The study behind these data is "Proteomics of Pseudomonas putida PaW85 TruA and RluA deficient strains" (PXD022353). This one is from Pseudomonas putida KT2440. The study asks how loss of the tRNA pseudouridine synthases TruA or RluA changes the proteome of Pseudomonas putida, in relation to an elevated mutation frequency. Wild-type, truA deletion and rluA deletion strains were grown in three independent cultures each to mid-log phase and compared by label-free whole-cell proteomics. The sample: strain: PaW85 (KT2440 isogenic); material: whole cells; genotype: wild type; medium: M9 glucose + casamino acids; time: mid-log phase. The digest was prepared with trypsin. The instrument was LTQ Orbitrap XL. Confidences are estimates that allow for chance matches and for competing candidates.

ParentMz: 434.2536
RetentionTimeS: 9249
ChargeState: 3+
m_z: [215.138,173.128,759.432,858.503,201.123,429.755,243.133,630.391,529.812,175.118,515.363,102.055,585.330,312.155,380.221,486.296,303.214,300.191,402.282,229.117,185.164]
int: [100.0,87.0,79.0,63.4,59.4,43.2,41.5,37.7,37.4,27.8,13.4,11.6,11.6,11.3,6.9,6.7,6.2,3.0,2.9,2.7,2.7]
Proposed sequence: LESLVEDLVKR
Confidence: 99%
PTMs: none; Elemental formula: C57H101N15O19; Share of listed intensity explained: 100%; Bonds covered: 9 of 10; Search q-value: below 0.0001; Source protein: Chaperone protein DnaK (dnaK, Q88DU2); Location: 305-315; Protein's organism: Pseudomonas putida; Order not shown by the fragments: L1-E2
Matched peaks: 102.055 [Imm-E], 173.128 [internal-SL-CO], 175.118 [y1], 201.123 [internal-SL], 215.138 [a2], 229.117 [internal-VE], 243.133 [b2], 300.191 [internal-SLV], 303.214 [y2], 312.155 [b3-H2O], 380.221 [y6(2+)], 402.282 [y3], 429.755 [y7(2+)], 486.296 [y8(2+)], 515.363 [y4], 529.812 [y9(2+)], 585.330 [y10-H2O(2+)], 630.391 [y5], 759.432 [y6], 858.503 [y7]